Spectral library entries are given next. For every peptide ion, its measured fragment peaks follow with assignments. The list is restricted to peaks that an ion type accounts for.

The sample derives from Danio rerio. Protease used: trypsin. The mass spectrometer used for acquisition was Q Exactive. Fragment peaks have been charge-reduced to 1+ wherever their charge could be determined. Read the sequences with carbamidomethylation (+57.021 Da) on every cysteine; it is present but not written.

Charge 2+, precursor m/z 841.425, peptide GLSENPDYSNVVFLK
102.06/3 = E immonium, 120.08/6 = F immonium
129.10/7 = y1-H2O, 130.09/5 = y1-NH3
136.08/8 = Y immonium, 143.12/23 = a2
147.11/14 = y1, 171.11/18 = b2
189.09/6 = internal SE-CO, 199.07/8 = internal SE-H2O
201.12/3 = internal LS, 213.09/7 = internal PD
216.10/4 = internal EN-CO, 217.08/19 = internal SE
226.08/3 = internal EN-H2O, 240.13/14 = b3-H2O
244.09/4 = internal EN, 258.14/13 = b3
260.20/10 = y2, 313.11/4 = internal SEN-H2O
331.12/15 = internal SEN, 369.18/10 = b4-H2O
376.15/3 = internal PDY, 407.27/17 = y3
483.22/4 = b5-H2O, 484.21/4 = b5-NH3
501.23/3 = b5, 506.33/16 = y4
577.22/4 = internal PDYSN, 605.40/2 = y5
676.29/13 = internal PDYSNV, 719.44/5 = y6
806.48/12 = y7, 969.54/15 = y8
1084.56/10 = y9, 1181.62/100 = y10
1295.66/11 = y11
Assignment confidence: 0.99

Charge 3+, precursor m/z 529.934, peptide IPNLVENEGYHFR
102.06/10 = E immonium, 110.07/18 = H immonium
120.08/25 = F immonium, 136.08/20 = Y immonium
175.12/6 = y1, 325.19/6 = b3
605.29/100 = y4-NH3, 679.32/8 = y5
922.41/5 = y7, 1033.44/4 = y8-H2O
1051.46/5 = y8, 1150.51/5 = y9
1474.70/12 = y12
Assignment confidence: 0.98

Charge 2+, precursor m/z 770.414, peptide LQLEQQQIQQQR
101.07/8 = Q immonium, 102.06/3 = E immonium
158.09/3 = y1-NH3, 175.12/19 = y1
214.15/7 = a2, 215.14/6 = internal LE-CO
225.12/19 = b2-NH3, 240.10/8 = internal EQ-H2O
242.15/100 = b2, 243.13/5 = internal LE
257.12/8 = internal QQ, 258.11/4 = internal EQ
303.18/16 = y2, 353.18/4 = internal QLE-H2O
355.23/17 = b3, 370.21/2 = internal QQI
371.19/11 = internal QLE, 431.24/26 = y3
484.28/8 = b4, 499.25/2 = internal QLEQ
528.78/2 = y8++, 542.27/6 = y4-NH3
559.29/45 = y4, 672.38/30 = y5
723.37/2 = b6-NH3, 740.40/3 = b6
800.43/35 = y6, 911.47/4 = y7-NH3
928.49/41 = y7, 1039.53/10 = y8-NH3
1056.55/45 = y8, 1167.59/4 = y9-H2O
1168.57/10 = y9-NH3, 1185.59/50 = y9
1298.68/54 = y10, 1408.73/6 = y11-H2O
Assignment confidence: 0.99

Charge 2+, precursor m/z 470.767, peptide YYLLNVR
112.09/1 = R-NH3 immonium, 136.08/100 = Y immonium
158.09/2 = y1-NH3, 175.12/11 = y1
186.12/1 = internal NV-CO, 199.18/3 = internal LL-CO
214.12/2 = internal NV, 227.18/2 = internal LL
228.14/2 = internal LN, 274.19/2 = y2
299.14/48 = a2, 327.13/9 = b2
341.22/3 = internal LLN, 371.20/3 = y3-NH3
388.23/8 = y3, 484.29/2 = y4-NH3
501.31/23 = y4, 614.40/62 = y5
777.46/23 = y6
Assignment confidence: 0.99